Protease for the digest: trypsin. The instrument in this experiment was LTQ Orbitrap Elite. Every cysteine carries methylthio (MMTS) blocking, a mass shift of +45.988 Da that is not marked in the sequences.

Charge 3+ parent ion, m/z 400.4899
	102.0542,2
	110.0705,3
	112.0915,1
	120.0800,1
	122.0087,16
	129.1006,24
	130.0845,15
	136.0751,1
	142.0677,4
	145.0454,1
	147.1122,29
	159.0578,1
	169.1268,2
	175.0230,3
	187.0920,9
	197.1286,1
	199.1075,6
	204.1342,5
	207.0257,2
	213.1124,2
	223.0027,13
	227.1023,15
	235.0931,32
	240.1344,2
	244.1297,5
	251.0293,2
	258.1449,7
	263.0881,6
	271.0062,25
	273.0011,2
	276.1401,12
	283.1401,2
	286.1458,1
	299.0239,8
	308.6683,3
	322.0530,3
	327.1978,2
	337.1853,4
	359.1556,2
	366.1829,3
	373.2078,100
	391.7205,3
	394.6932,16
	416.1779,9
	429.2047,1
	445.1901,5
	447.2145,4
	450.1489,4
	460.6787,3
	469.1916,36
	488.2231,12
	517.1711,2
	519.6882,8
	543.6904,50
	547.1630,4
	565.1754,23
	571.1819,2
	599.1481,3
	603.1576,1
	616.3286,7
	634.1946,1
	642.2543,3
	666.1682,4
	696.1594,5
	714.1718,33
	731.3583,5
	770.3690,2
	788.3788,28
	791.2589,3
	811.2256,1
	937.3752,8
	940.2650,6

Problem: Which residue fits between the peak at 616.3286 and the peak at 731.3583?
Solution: The match is aspartate (D): gap 115.0297, residue mass 115.0269.

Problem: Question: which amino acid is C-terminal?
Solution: Lysine, K.

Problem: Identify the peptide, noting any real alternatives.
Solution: LCCGDKDPEK
Certainty: very high
Other possibilities: n/a

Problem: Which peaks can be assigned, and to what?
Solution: 102.0542: E immonium, 129.1006: y1-H2O, 130.0845: y1-NH3, 147.1122: y1, 199.1075: internal PE-CO, 207.0257: internal CG, 227.1023: internal PE, 235.0931: a2, 244.1297: internal DK, 258.1449: y2-H2O, 263.0881: b2, 308.6683: y5++, 322.0530: internal CGD, 359.1556: internal DKD, 366.1829: y6++, 373.2078: y3, 394.6932: y7++, 416.1779: internal GDKD, 450.1489: internal CGDK, 460.6787: y8-NH3++, 469.1916: y8++, 543.6904: y9++, 616.3286: y5, 731.3583: y6, 770.3690: y7-H2O, 788.3788: y7, 937.3752: y8

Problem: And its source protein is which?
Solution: ShKT domain-containing protein (HPBE_LOCUS25670, A0A183GSK1), residues 67 to 76.

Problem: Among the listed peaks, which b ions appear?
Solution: b2.

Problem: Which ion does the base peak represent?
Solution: It is y3 at m/z 373.2078: the last 3 residues (PEK), charge 1+.

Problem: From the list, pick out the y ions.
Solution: y1, y3, y5, y6, y7, y8 and y9.